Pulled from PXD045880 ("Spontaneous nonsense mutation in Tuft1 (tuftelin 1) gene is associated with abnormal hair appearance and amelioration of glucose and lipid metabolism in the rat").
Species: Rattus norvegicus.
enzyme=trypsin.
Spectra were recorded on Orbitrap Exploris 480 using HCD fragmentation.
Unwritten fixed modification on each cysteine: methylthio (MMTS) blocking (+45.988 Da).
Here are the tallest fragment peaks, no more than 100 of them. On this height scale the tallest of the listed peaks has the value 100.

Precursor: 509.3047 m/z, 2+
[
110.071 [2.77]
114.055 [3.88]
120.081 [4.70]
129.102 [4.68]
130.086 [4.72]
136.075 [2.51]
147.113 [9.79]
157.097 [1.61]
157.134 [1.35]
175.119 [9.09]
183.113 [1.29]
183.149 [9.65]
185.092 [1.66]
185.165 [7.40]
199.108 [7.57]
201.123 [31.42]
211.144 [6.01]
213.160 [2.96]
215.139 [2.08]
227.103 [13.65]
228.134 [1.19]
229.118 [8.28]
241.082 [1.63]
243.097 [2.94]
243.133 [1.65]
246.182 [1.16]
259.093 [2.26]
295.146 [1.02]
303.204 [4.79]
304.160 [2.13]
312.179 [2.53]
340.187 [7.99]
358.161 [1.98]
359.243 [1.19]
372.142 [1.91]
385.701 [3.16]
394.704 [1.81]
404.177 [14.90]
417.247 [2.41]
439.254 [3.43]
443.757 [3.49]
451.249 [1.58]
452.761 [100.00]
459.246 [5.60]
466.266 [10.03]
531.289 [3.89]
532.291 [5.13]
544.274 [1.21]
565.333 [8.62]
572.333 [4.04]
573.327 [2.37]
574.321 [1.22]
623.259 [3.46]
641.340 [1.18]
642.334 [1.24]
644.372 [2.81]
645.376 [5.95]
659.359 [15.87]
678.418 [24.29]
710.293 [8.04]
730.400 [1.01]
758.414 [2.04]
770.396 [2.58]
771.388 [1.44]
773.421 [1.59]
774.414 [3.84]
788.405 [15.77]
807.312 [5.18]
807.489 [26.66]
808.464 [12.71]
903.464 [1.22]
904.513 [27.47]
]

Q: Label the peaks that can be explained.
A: 147.113: y1 | 246.182: y2 | 303.204: y3 | 466.266: y4 | 565.333: y5 | 678.418: y6 | 904.513: y8 | 452.761: y8^2+ | 211.144: b2 | 340.187: b3 | 129.102: y1-18 | 130.086: y1-17 | 443.757: y8-18^2+ | 183.149: a2 | 157.097: int GV | 185.165: int LV-28 | 199.108: int PE-28 | 213.160: int LV | 215.139: int EL-28 | 227.103: int PE | 243.133: int EL | 439.254: int PELV | 136.075: imm. Y

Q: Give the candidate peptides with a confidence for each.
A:
  LPELVYGVK (secure)

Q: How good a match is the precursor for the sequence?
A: Calculation gives m/z 509.3026, hence an error of +4.1 ppm.

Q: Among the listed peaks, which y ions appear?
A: y1, y2, y3, y4, y5, y6 and y8.

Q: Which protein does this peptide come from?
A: Immunity-related GTPase family M protein (Irgm, Q6AYC2), residues 60 to 68.

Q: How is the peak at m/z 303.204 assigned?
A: The ion y3 gives the peak at m/z 303.204; it corresponds to the last 3 residues (GVK), charge 1+.